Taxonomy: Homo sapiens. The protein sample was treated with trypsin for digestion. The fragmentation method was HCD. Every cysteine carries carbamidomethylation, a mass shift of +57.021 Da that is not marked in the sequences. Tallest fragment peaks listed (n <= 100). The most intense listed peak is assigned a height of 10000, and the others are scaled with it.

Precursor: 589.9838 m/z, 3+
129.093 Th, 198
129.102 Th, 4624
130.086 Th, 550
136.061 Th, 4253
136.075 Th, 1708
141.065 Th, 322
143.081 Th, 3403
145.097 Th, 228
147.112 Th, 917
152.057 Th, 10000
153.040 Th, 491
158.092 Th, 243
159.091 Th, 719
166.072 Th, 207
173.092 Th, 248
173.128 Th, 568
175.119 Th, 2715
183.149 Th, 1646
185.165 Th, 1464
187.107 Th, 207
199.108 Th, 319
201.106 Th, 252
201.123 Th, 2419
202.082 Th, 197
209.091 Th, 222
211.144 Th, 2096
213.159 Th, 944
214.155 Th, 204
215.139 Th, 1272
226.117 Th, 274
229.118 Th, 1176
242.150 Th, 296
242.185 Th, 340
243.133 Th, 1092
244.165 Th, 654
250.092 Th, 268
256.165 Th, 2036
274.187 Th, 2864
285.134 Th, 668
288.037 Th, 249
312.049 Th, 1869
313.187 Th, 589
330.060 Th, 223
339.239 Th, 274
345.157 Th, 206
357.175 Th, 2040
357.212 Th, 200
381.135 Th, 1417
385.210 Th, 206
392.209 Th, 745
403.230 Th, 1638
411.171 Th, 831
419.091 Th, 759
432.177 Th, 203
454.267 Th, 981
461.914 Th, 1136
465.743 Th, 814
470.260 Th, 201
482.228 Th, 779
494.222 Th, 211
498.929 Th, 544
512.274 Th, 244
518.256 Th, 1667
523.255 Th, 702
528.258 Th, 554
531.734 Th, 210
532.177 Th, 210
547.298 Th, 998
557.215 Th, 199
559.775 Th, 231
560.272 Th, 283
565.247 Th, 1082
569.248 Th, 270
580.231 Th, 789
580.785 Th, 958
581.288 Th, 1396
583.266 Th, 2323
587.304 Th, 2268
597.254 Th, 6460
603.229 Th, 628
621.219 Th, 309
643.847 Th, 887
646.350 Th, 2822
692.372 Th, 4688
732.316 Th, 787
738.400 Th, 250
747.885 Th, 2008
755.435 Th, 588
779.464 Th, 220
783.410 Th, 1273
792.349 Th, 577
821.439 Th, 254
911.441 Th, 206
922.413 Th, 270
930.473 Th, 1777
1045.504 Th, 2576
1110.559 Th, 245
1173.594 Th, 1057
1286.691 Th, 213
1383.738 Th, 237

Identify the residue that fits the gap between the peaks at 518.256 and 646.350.
Gap: 128.094 | Match: lysine (K) | Residue mass: 128.095

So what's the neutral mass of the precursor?
From (m/z − 1.00728) × 3 we get 1766.930 Da.

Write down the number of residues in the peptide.
14 amino acid residues.

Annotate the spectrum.
175.119: y1; 274.187: y2; 403.230: y3; 518.256: y4; 646.350: y5; 783.410: y6; 392.209: y6++; 930.473: y7; 465.743: y7++; 1045.504: y8; 523.255: y8++; 1173.594: y9; 587.304: y9++; 1286.691: y10; 643.847: y10++; 1383.738: y11; 692.372: y11++; 461.914: y11+++; 143.081: b1; 256.165: b2; 385.210: b3; 747.885: b12++; 158.092: y1-NH3; 821.439: b7-NH3; 357.212: a3; 339.239: internal PLK; 454.267: internal PLKD; 528.258: internal KDFH

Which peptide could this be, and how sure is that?
* (carb)-VIEPLKDFHKDEVR, 0.99